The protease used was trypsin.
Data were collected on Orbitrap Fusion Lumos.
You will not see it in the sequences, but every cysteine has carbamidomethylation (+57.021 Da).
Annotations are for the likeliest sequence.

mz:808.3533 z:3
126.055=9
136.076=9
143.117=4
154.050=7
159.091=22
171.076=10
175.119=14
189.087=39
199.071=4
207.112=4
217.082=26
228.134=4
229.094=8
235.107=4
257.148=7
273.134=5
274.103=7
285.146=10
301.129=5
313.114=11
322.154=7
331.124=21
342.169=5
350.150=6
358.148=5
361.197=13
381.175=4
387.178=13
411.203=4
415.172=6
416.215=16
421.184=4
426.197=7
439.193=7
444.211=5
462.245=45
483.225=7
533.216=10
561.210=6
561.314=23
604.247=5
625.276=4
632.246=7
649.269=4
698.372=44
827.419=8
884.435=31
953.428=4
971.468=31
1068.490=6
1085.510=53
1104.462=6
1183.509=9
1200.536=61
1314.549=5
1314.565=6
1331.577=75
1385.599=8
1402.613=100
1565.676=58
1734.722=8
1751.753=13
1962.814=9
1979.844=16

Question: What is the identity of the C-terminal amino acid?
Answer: Arginine, R.

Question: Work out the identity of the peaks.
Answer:
ion	m/z
y1 +R	175.119
y2 +W	361.197
y3 +T	462.245
y4 +V	561.314
y5 +H	698.372
y6 +E	827.419
y7 +G	884.435
y8 +S	971.468
y9 +N	1085.510
y10 +D	1200.536
y11 +M	1331.577
y12 +A	1402.613
y13 +Y	1565.676
y14 +W	1751.753
y17 +GGN	1979.844
b2 +SE	217.082
b3 +G	274.103
b4 +G	331.124
b5 +L	444.211
y9-NH3	1068.490
y10-NH3	1183.509
y11-NH3	1314.549
y12-NH3	1385.599
y14-NH3	1734.722
y17-NH3	1962.814
b2-H2O	199.071
b4-H2O	313.114
b5-H2O	426.197
a2	189.087
a5	416.215
YA-CO internal	207.112
GGL internal	228.134
GGN internal	229.094
YA internal	235.107
NW-CO internal	273.134
NW internal	301.129
WY-CO internal	322.154
WY internal	350.150
GNW internal	358.148
GGNW internal	415.172
WYA internal	421.184
immonium Y	136.076
immonium W	159.091

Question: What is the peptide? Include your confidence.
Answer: {"SEGGLGGNWYAMDNSGEHVTWR": "99%"}

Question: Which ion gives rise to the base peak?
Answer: m/z 1402.613 = y12; the last 12 residues (AMDNSGEHVTWR), charge 1+.

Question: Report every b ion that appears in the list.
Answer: b2, b3, b4 and b5.

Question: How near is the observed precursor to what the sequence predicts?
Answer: The expected m/z is 808.3538, making the error -0.7 ppm.